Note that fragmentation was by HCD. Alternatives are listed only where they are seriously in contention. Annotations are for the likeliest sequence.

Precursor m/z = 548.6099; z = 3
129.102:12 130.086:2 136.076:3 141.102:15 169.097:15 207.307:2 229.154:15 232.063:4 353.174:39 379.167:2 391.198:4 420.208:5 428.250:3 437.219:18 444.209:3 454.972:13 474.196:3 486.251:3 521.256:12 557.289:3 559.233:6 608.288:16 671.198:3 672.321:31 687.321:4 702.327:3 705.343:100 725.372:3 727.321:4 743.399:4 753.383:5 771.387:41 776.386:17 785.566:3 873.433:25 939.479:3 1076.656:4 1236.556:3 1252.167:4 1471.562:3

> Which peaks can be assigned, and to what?
420.21 y4+, 521.26 y5+ +T, 608.29 y6+ +S, 705.34 y7+ +P, 353.17 y7++, 776.39 y8+ +A, 873.43 y9+ +P, 437.22 y9++, 428.25 b4+, 557.29 b5+ +E, 672.32 b6+ +D, 771.39 b7+ +V, 939.48 b9+ +PA, 129.10 y1-H2O+, 130.09 y1-NH3+, 753.38 b7-H2O+, 141.10 PA-CO internal, 169.10 PA internal, 444.21 PSTSA internal, 559.23 PSTSAD internal

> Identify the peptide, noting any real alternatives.
ADKIEDVPAPSTSADK
Confidence in the match: 99%
Other candidates: -

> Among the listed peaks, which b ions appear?
b4, b5, b6, b7 and b9.

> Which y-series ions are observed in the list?
y4, y5, y6, y7, y8 and y9.

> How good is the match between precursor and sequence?
The mass error is +1.7 ppm, as the calculated m/z is 548.6089.

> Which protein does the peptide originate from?
Nuclear autoantigenic sperm protein (NASP, P49321), residues 18 to 33.